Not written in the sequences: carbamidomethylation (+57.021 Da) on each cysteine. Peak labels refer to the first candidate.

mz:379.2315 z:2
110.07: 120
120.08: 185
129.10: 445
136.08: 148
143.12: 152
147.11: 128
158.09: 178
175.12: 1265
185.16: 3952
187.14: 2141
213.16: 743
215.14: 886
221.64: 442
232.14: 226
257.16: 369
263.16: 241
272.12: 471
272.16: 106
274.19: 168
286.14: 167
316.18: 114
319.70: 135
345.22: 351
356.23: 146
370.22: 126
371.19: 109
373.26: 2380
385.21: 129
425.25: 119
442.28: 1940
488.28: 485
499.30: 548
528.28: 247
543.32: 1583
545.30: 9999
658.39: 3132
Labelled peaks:
  175.12 y(1)
  274.19 y(2)
  373.26 y(3)
  488.28 y(4)
  545.30 y(5)
  658.39 y(6)
  213.16 b(2)
  385.21 b(4)
  158.09 y(1)-NH3
  257.16 y(2)-NH3
  356.23 y(3)-NH3
  528.28 y(5)-NH3
  185.16 a(2)
  370.22 precursor-H2O(2+)
  272.12 int(GDV)
  286.14 int(LGD)
  371.19 int(GDVV)
Peptide matches:
1. VLGDVVR, 0.99
Modified residues: none | Mass error: -1.2 ppm | Share of listed intensity explained: 71% | Precursor neutral mass: 756.448 Da

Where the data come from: The origin of the sample is Homo sapiens. The protein sample was treated with trypsin for digestion. Fragmentation method: HCD.